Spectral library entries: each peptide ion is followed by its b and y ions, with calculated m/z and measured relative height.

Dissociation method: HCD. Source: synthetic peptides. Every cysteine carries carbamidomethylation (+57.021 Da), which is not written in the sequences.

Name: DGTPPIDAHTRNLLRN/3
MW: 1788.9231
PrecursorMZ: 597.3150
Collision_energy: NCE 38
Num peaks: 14
133.061 3 y1
173.056 8 b2
274.103 9 b3
289.162 1 y2
402.246 2 y3
443.764 1 y7++
512.294 3 y8++
515.330 1 y4
547.812 41 y9++
605.326 27 y10++
629.373 2 y5
661.868 24 y11++
710.394 100 y12++
758.921 50 y13++

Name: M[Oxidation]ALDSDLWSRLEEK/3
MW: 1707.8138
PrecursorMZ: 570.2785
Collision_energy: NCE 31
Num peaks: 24
147.113 23 y1
219.080 35 b2
276.155 26 y2
332.164 19 b3
381.211 3 y6++
405.198 3 y3
447.191 2 b4
474.251 12 y7++
518.282 3 y4
530.793 35 y8++
588.306 10 y9++
596.277 2 b10++
631.822 50 y10++
649.250 1 b6
674.383 3 y5
689.336 100 y11++
745.878 87 y12++
761.415 17 y6
781.396 35 y13++
947.495 15 y7
1060.579 3 y8
1175.605 2 y9
1262.638 1 y10
1377.664 2 y11

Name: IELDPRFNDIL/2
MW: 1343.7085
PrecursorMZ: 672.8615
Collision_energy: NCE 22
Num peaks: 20
132.102 10 y1
243.134 100 b2
245.186 9 y2
356.218 16 b3
437.743 1 y7++
471.245 37 b4
550.772 100 b9++
551.798 16 y9++
607.314 72 b10++
616.320 5 y10++
724.399 3 b6
777.425 1 y6
871.467 2 b7
874.478 82 y7
985.510 5 b8
989.505 25 y8
1100.537 53 b9
1102.589 57 y9
1213.621 13 b10
1231.632 8 y10